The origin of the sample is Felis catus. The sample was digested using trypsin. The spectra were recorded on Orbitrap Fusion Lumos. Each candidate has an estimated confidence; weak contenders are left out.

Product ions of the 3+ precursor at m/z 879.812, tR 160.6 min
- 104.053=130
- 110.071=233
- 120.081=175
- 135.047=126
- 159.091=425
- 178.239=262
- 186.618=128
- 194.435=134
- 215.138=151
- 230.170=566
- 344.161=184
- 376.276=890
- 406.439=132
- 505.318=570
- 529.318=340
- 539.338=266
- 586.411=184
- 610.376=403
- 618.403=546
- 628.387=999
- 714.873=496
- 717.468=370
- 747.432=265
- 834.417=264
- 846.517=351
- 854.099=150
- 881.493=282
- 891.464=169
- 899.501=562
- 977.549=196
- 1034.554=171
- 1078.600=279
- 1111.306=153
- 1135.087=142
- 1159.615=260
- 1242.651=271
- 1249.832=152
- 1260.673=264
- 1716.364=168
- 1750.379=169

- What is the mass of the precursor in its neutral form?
  Result 2636.414 Da; calc: (m/z − 1.00728) × 3.

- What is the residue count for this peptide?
  Its length is 19 residues.

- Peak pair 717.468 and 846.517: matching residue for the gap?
  Here the gap is 129.049, a match for glutamate (E) with its residue mass of 129.043.

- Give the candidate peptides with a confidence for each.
  [TMT6plex]-ALDVPSSPYTWLTMEVLEK[TMT6plex]
Chance of being right: 99%

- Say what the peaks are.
  b4+: 628.39
y1+: 376.28
y2+: 505.32
whole tag: 230.17
b7+: 899.50
y3+: 618.40
imm W: 159.09
b4-H2O+: 610.38
y4+: 717.47
y5+: 846.52
b3+: 529.32
b7-H2O+: 881.49
y7+: 1078.60
b10-H2O+: 1242.65
b10+: 1260.67
b9+: 1159.62
y6+: 977.55
internal LT: 215.14
imm M: 104.05

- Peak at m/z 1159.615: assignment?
  m/z 1159.615, ion b9+, the first 9 residues (ALDVPSSPY), charge 1+.

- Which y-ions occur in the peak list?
  y1, y2, y3, y4, y5, y6 and y7.